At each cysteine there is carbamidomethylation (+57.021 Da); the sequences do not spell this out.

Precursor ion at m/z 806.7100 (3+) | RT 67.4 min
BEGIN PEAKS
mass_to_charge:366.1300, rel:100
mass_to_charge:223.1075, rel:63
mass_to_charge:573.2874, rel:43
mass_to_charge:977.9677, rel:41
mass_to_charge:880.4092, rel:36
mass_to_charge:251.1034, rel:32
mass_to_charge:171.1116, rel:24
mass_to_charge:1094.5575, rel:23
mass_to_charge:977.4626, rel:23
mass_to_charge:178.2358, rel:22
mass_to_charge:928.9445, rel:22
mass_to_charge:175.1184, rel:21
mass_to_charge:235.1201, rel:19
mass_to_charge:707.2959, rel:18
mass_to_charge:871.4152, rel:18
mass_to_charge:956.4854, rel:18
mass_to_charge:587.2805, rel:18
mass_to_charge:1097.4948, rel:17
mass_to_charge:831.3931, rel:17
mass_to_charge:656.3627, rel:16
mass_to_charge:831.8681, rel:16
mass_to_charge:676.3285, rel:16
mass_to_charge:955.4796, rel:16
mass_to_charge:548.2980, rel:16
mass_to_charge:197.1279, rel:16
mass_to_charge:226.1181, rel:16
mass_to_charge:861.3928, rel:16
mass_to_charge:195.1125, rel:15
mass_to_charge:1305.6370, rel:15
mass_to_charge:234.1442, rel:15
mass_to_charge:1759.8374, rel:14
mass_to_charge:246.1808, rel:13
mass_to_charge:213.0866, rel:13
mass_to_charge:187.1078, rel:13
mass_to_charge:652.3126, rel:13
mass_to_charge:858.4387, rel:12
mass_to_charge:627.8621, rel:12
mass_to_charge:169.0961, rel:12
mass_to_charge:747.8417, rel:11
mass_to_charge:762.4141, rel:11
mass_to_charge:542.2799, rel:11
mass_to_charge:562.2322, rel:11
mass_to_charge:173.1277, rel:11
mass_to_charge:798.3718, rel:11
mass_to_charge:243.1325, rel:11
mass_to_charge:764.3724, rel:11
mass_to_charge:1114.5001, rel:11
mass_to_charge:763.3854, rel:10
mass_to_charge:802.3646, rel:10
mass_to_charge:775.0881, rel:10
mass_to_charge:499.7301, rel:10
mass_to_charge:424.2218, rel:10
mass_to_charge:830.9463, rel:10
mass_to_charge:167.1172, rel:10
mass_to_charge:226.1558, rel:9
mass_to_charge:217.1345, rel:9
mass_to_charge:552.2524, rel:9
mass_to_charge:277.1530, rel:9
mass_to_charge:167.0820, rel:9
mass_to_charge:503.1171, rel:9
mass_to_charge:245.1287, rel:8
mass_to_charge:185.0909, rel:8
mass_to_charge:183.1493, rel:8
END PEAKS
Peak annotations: -
ID: no reliable match
Neutral mass: 2417.108 Da

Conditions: The sample derives from Mus musculus. Protease used: trypsin. Mass spectrometer: Orbitrap Fusion Lumos. Fragmentation method: HCD.